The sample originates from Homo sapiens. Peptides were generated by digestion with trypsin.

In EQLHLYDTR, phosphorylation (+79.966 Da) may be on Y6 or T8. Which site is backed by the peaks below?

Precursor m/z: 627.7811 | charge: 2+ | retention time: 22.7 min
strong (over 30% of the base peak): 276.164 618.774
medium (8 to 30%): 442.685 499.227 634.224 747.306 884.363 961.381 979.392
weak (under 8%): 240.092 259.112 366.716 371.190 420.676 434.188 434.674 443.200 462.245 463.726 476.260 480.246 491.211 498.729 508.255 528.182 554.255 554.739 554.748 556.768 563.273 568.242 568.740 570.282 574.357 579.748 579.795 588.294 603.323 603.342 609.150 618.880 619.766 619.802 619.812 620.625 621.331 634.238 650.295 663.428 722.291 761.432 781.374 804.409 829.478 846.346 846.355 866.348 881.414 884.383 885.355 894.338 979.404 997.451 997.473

Putting the modification on Y6 matches y2 at 276.164 and b7 at 979.392; putting it on T8 does not. Localized to Y6: EQLHLY[Phospho]DTR.

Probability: 0.99
Labelled peaks:
y2: 276.164
b3: 371.190
y6(2+): 442.685
y7(2+): 499.227
b4: 508.255
y8-H2O(2+): 554.255
y8-NH3(2+): 554.748
b5-H2O: 603.323
parent-H2O(2+): 618.774
b5: 621.331
y4: 634.224
y5: 747.306
b6-H2O: 846.355
y6-H2O: 866.348
y6: 884.363
b7-H2O: 961.381
b7: 979.392
y7: 997.451